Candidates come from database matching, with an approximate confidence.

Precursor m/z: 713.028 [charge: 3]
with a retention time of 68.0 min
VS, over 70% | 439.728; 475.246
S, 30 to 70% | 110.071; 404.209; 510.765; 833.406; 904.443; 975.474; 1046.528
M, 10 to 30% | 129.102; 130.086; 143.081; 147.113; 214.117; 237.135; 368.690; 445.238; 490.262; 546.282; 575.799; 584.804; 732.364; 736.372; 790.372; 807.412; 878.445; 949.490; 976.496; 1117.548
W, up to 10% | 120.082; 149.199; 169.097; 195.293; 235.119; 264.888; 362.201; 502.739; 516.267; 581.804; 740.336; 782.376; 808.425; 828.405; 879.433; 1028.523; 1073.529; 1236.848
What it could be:
- LAQQH(+15.99)AAAAAAAAAATNQQGSAK (more likely than not)
Peak identities: immonium H at 110.071; y1-H2O at 129.102; y1-NH3 at 130.086; AA internal at 143.081; y1 at 147.113; AAA internal at 214.117; y4 at 362.201; b7++ at 368.690; b8++ at 404.209; b9++ at 439.728; b10++ at 475.246; y5 at 490.262; b11++ at 510.765; b12++ at 546.282; b13++ at 581.804; y7 at 732.364; b7 at 736.372; b8 at 807.412; y8 at 833.406; b9 at 878.445; b19-H2O++ at 879.433; y9 at 904.443; b10 at 949.490; y10 at 975.474; y11 at 1046.528; y12 at 1117.548

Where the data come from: Taxon: Mus musculus. Conditions of this sample: strain: Flp-In T-REx 293; material: cells; genotype: TBLR1 knockout; treatment: bait: wild-type TBLR1-mCherry. Protein digestion was performed with trypsin. Fragmentation method: HCD.